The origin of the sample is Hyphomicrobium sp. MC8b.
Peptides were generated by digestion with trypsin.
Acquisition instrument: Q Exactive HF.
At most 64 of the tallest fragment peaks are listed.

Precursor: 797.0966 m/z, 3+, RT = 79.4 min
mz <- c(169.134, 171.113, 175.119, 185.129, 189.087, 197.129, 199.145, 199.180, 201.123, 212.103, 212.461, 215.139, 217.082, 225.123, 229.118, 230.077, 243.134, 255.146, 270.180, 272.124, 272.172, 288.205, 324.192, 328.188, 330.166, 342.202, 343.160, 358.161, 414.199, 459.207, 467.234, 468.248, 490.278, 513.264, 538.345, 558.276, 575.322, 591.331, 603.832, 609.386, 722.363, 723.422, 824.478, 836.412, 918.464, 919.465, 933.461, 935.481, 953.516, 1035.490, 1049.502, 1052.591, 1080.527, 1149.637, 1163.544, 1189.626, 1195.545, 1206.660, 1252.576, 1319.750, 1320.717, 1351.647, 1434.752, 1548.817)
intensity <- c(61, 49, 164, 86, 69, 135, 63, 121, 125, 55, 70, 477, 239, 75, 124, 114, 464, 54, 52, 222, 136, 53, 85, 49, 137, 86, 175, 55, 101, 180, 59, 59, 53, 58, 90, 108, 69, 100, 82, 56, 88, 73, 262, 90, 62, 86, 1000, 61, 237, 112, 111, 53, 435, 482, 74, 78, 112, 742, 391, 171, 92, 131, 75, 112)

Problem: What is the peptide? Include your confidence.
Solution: TDIEVVAINDLGPVETNAHLLR
Probability: 0.99

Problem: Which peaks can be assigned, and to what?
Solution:
1206.660  y11
1149.637  y10
824.478  y7
217.082  b2
953.516  y8
459.207  b4
343.160  IND internal
1319.750  y12
175.119  y1
330.166  b3
1548.817  y14
558.276  b5
414.199  AIND internal
538.345  y4
603.832  y11++
1189.626  y11-NH3
1434.752  y13
723.422  y6
189.087  a2
575.322  y10++
609.386  y5
358.161  DIE internal
1052.591  y9
288.205  y2
270.180  VVA internal
328.188  EVV internal
Probably mixed in: ELVGDFPNMTFAPR/2 at m/z 797.39, with b2 243.134, y2 272.172, b3 342.202, y4 490.278, y6 722.363, y7 836.412, y8 933.461, y9 1080.527, y11 1252.576, y12 1351.647